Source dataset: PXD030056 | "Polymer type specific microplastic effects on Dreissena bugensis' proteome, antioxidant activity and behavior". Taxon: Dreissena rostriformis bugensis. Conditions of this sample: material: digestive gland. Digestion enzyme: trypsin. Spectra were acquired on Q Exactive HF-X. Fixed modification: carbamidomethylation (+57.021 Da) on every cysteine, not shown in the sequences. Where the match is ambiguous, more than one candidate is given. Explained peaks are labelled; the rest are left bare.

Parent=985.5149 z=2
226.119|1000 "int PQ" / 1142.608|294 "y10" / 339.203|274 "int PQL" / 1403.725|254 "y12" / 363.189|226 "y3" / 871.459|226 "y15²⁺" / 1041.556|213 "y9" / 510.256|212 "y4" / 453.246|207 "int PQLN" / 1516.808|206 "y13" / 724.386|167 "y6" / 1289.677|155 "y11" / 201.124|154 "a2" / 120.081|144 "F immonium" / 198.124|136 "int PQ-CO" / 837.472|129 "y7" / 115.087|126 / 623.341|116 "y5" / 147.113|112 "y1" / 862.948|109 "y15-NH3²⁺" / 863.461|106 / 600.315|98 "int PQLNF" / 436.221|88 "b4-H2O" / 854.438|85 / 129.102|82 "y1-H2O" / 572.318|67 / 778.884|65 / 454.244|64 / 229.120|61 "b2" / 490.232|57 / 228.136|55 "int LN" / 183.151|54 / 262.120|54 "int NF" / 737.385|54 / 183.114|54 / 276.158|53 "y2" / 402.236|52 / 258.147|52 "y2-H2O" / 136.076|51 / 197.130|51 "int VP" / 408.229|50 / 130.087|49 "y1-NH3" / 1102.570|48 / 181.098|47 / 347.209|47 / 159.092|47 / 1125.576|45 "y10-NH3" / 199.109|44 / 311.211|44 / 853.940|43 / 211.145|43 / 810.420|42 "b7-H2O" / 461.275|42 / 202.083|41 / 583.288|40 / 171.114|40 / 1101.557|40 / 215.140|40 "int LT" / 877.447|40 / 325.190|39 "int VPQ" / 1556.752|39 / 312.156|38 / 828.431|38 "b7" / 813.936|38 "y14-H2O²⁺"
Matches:
#1 EVPQLNFTGFLTLFSEK (confidence 99%)
Modifications: none; Theoretical neutral mass: 1969.0197 Da; Mass error: -2.2 ppm; Matched intensity: 77%; Bond coverage: 13 of 16; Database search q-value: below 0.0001; Neutral mass: 1969.015 Da